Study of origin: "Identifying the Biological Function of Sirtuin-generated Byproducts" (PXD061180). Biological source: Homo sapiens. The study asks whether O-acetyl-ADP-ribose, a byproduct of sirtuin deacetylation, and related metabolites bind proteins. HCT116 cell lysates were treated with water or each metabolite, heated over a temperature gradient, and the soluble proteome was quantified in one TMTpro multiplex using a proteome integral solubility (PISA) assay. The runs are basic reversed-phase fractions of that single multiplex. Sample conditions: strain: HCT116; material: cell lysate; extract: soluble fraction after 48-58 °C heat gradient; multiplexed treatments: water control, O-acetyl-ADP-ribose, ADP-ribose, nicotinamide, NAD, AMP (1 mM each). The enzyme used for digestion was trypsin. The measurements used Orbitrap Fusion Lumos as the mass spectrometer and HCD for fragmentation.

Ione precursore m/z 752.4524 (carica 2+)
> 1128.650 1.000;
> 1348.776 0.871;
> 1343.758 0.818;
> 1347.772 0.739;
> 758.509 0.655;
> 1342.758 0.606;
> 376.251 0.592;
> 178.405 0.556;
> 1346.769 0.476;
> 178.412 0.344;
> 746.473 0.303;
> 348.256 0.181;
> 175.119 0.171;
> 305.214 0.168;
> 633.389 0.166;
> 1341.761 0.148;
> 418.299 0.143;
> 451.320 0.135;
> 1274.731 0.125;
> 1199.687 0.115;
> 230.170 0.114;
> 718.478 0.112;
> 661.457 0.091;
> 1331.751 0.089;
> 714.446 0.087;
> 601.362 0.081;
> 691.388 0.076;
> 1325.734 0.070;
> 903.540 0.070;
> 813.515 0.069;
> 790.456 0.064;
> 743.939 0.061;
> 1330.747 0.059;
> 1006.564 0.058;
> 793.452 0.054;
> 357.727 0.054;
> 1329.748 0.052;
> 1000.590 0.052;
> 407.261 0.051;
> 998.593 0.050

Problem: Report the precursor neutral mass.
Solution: With 1.00728 as the proton mass, (m/z − 1.00728) × 2 = 1502.890 Da.

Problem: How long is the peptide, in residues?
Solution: 11 residues long.

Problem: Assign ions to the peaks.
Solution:
- y1, 175.119
- y6, 691.388
- y7, 790.456
- y8, 903.540
- y10, 1128.650
- b1, 376.251
- b3, 601.362
- b4, 714.446
- b5, 813.515
- b7, 998.593
- a1, 348.256
- precursor-17^2, 743.939
- whole tag, 305.214

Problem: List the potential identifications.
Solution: [TMTpro]-APQLVGQFIAR, 99%

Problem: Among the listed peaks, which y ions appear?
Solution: y1, y6, y7, y8 and y10.

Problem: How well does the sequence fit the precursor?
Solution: Compared with the calculated m/z (752.4520), the error amounts to +0.6 ppm.